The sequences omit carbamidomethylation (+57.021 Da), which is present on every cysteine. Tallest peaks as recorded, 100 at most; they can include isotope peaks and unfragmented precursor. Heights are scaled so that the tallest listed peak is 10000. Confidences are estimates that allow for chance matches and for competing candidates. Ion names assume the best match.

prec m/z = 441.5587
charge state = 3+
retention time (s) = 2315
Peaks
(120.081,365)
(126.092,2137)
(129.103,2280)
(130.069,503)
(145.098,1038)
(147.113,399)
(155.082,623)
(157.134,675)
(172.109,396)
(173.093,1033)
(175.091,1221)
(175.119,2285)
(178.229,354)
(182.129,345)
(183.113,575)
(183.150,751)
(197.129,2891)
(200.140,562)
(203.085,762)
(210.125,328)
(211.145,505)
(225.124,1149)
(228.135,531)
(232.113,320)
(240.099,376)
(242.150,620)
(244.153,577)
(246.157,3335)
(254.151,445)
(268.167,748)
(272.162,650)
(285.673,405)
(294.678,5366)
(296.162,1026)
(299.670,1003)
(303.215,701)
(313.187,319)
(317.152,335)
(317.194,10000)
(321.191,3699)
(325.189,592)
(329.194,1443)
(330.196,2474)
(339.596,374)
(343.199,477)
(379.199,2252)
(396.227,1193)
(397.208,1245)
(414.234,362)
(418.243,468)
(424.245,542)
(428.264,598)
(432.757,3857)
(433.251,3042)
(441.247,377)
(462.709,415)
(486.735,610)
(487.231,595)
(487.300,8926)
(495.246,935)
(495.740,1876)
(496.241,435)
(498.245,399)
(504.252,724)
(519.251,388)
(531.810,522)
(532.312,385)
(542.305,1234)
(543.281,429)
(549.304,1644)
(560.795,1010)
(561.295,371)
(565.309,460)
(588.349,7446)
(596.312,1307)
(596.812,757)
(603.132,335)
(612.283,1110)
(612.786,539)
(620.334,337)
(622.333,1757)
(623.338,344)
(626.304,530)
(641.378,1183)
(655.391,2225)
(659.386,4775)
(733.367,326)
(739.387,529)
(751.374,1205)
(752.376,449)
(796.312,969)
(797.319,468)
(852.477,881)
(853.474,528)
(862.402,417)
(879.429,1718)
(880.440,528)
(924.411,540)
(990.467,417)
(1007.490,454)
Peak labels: Imm-F at 120.08; y1-H2O+ at 129.10; y1+ at 147.11; a2+ at 175.09; b2+ at 203.09; y2+ at 303.22; y3+ at 418.24; y8-H2O++ at 495.25; y8-NH3++ at 495.74; y8-NH3++ 13C at 496.24; y8++ at 504.25; y9++ at 560.80; y9++ 13C at 561.30; y4+ at 565.31; y10++ at 596.31; y10++ 13C at 596.81; y5+ at 622.33; y5+ 13C at 623.34; y6-H2O+ at 733.37; y6+ at 751.37; y6+ 13C at 752.38; y7-NH3+ at 862.40; y7+ at 879.43; y7+ 13C at 880.44; y8-NH3+ at 990.47; y8+ at 1007.49
Candidates: {"MALQQEGFDRK": "90%"}
Mods: none
Precursor error: +7.1 ppm
Share of listed intensity explained: 17%
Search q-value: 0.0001
Protein match: Neuroendocrine convertase 2 (Pcsk2, P21661)
Residues: 96-106
Organism: Mus musculus
Order taken from the database: none

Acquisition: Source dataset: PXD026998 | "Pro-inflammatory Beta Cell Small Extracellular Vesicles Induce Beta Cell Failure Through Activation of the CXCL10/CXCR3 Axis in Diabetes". The sample was prepared from Mus musculus. Sample conditions: strain: MIN6; material: small extracellular vesicles from beta cells; treatment: pro-inflammatory cytokines. Enzyme: trypsin. The fragmentation method was HCD, and the measurements were made on Orbitrap Fusion Lumos.